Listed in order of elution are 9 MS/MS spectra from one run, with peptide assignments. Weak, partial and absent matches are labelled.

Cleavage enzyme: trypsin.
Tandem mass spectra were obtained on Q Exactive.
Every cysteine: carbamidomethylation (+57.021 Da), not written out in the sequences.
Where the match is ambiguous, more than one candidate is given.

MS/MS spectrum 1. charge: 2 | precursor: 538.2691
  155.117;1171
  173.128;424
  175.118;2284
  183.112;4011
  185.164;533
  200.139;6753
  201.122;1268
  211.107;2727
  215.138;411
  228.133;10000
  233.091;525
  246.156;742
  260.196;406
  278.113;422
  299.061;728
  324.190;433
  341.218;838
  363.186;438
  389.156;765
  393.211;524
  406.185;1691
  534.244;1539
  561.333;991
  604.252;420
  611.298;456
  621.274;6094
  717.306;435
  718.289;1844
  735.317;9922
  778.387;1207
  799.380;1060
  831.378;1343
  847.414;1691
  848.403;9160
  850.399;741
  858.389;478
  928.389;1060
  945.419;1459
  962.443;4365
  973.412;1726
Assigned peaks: {"y_2": 246.156, "y_3": 406.185, "y_4": 534.244, "y_5": 621.274, "y_6": 735.317, "y_7": 848.403, "y_8": 962.443, "b_2": 228.133, "b_3": 341.218, "y_3-NH3": 389.156, "y_5-NH3": 604.252, "y_6-H2O": 717.306, "y_6-NH3": 718.289, "y_7-NH3": 831.378, "y_8-NH3": 945.419, "b_2-NH3": 211.107, "b_3-NH3": 324.190, "a_2": 200.139}
Possible identities:
- ININSQCGR[Methyl] (fair, 80%)

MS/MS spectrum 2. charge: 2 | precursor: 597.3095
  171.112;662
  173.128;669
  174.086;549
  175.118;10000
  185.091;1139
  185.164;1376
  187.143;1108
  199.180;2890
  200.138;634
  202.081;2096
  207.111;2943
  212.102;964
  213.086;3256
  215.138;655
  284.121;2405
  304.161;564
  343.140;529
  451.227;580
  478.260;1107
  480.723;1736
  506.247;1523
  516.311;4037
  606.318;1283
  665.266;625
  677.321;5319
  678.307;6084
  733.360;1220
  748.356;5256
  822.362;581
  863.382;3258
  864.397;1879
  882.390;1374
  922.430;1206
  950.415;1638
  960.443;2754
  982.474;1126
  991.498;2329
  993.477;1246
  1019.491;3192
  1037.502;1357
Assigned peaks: -
Possible identities: not identified

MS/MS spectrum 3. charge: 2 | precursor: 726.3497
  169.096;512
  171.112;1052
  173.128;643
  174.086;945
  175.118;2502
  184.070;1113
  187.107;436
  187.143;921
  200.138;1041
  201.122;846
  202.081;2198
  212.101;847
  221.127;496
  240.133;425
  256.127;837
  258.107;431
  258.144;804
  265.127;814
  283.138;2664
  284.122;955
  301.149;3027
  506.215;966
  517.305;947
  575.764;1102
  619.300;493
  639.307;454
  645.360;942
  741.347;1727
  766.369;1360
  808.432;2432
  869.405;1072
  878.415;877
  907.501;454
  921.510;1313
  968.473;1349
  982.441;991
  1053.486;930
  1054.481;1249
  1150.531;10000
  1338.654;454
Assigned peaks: {"y_1": 175.118, "y_4": 506.215, "y_5": 619.300, "y_6": 766.369, "y_8": 982.441, "y_9": 1053.486, "y_10": 1150.531, "y_10^2+": 575.764, "b_2": 202.081, "b_3": 301.149, "b_2-H2O": 184.070, "b_3-H2O": 283.138, "b_3-NH3": 284.122, "a_2": 174.086, "int PA": 169.096, "int LS-CO": 173.128, "int SV": 187.107, "int LS": 201.122, "int PAS": 256.127, "y_9 M+1": 1054.481}
Possible identities:
- NSVPASEFLSEDR with an M+1 precursor (firm, 99%)

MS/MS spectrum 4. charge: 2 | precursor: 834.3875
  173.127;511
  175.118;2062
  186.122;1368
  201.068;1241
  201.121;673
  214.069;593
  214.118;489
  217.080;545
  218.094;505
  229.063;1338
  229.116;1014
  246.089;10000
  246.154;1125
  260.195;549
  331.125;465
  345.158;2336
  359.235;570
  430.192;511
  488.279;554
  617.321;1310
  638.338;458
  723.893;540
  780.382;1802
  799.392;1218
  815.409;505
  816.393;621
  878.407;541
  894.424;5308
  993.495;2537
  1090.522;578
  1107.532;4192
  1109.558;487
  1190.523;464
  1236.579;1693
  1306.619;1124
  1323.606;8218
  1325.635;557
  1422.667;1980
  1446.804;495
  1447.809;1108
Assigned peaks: -
Possible identities: no reliable match

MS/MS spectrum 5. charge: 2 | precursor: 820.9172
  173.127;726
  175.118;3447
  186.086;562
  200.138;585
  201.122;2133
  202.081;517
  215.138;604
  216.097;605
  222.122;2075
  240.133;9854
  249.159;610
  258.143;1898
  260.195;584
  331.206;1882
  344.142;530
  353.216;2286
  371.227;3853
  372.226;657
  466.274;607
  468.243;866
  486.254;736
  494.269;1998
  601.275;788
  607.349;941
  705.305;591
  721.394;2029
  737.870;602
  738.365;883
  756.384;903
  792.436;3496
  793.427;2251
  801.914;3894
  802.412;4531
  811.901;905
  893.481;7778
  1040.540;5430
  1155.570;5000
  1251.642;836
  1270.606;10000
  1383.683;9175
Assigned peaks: -
Possible identities: unassigned

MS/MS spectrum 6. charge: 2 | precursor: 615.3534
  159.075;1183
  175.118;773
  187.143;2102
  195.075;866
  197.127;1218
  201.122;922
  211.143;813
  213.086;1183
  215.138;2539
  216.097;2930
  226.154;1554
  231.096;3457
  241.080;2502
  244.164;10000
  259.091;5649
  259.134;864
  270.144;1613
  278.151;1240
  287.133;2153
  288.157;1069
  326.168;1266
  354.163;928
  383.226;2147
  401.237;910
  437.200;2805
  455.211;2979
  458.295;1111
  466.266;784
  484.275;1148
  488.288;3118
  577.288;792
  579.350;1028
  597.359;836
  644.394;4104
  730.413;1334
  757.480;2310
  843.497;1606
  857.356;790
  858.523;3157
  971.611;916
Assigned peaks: {"y_2": 278.151, "y_4": 488.288, "y_6": 730.413, "y_7": 843.497, "b_2": 159.075, "b_3": 216.097, "b_4": 287.133}
Possible identities:
- SAGAVILEPIMK with an M+1 precursor (firm, 99%)

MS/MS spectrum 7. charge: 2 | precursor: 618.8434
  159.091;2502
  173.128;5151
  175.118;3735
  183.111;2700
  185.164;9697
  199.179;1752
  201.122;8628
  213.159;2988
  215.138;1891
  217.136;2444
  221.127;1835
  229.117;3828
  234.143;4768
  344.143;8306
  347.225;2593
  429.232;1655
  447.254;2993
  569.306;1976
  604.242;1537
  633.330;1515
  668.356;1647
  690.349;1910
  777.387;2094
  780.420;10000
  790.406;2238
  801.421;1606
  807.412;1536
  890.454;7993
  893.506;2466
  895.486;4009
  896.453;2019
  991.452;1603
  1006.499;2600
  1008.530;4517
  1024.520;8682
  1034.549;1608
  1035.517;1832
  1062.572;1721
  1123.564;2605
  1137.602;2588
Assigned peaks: {"y_2": 234.143, "y_3": 347.225, "y_6": 668.356, "y_8": 895.486, "y_9": 1024.520, "y_10": 1137.602, "y_10^2+": 569.306, "b_2": 213.159, "b_8": 890.454, "y_9-H2O": 1006.499, "a_2": 185.164}
Possible identities:
- VLENLALDLSK + a sodium ion in place of a proton (+21.982 Da) (site open) (good, 90%)

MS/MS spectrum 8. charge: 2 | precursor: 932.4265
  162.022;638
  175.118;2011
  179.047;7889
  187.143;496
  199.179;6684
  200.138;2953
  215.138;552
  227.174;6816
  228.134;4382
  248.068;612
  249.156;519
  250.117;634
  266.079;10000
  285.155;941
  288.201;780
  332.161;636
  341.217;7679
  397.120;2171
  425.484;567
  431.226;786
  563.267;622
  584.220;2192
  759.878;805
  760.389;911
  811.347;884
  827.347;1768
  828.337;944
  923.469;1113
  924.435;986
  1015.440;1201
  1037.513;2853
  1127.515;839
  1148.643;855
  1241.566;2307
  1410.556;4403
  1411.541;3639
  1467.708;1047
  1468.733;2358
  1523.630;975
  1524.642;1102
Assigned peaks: {"y_1": 179.047, "y_2": 266.079, "y_3": 397.120, "y_13": 1410.556, "y_14": 1523.630, "b_2": 227.174, "b_3": 341.217, "b_10": 1037.513, "y_2-H2O": 248.068, "a_2": 199.179, "int LN-CO": 200.138, "int LN": 228.134, "int NLG": 285.155, "int PSF": 332.161, "int PSFV": 431.226, "y_14 M+1": 1524.642}
Possible identities:
- LLNLGCATGHPSFVMSC (good, 90%)

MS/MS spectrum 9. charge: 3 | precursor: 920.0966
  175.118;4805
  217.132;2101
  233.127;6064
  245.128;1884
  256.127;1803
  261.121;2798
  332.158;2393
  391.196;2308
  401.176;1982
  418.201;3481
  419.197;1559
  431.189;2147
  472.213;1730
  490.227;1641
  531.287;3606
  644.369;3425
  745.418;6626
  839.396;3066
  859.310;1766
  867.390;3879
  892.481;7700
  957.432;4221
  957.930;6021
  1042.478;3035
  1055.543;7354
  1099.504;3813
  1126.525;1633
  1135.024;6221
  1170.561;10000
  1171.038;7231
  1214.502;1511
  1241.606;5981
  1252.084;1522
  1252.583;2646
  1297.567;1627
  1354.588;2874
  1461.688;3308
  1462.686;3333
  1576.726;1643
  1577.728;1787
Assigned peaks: {"y_1": 175.118, "y_3": 418.201, "y_4": 531.287, "y_5": 644.369, "y_6": 745.418, "y_7": 892.481, "y_8": 1055.543, "y_9": 1170.561, "y_10": 1241.606, "y_12": 1461.688, "y_16^2+": 957.432, "y_18^2+": 1042.478, "y_19^2+": 1099.504, "y_20^2+": 1135.024, "y_22^2+": 1252.084, "b_3": 256.127, "b_5": 490.227, "b_13": 1297.567, "b_14": 1354.588, "b_4-H2O": 401.176, "b_5-H2O": 472.213, "int PF-CO": 217.132, "int PY-CO": 233.127, "int PF": 245.128, "int PY": 261.121, "int PYA": 332.158, "y_16^2+ M+1": 957.930, "y_22^2+ M+1": 1252.583, "y_12 M+1": 1462.686}
Possible identities:
- TGPYAANGIPFADGYADYFTLLNER + a sodium ion in place of a proton (+21.982 Da) (site open) (good, 90%)